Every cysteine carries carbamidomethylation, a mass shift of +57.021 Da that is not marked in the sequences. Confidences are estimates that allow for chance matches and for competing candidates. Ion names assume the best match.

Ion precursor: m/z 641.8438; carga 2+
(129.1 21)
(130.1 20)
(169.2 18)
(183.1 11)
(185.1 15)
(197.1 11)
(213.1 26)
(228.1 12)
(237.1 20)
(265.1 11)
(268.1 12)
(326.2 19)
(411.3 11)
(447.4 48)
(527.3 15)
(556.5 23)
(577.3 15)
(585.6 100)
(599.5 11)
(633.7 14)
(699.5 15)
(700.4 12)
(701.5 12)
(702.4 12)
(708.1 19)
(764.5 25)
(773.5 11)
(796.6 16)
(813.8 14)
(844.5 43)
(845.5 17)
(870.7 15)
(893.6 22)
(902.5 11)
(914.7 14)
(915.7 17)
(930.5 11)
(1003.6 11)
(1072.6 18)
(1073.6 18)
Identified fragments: y5 = 527.3 | y8 +GFL = 844.5 | y10 +DI = 1072.6 | y11(2+) +P = 585.6 | b3 +LPD = 326.2 | b8 = 893.6 | b8(2+) = 447.4 | a2 = 183.1 | a4 = 411.3 | y8+i = 845.5
Proposed peptide: LPDIGFLHGDAK, almost certain, 99%
Formula: C59H91N15O17; Theoretical neutral mass: 1281.6717 Da; Explained intensity: 40%; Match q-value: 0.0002; Source protein: Clu domain-containing protein (TGME49_240380, S8F7I2); Protein positions: 4202-4213; Protein's organism: Toxoplasma gondii; Measured neutral mass: 1281.673 Da; Order not fixed by the main ion series: G5-L7, G9-K12

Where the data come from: The specimen is from Toxoplasma gondii. Digestion of the proteins employed trypsin. What were the spectra measured on? Orbitrap Eclipse. Expect fragment mass errors of up to 0.5 m/z.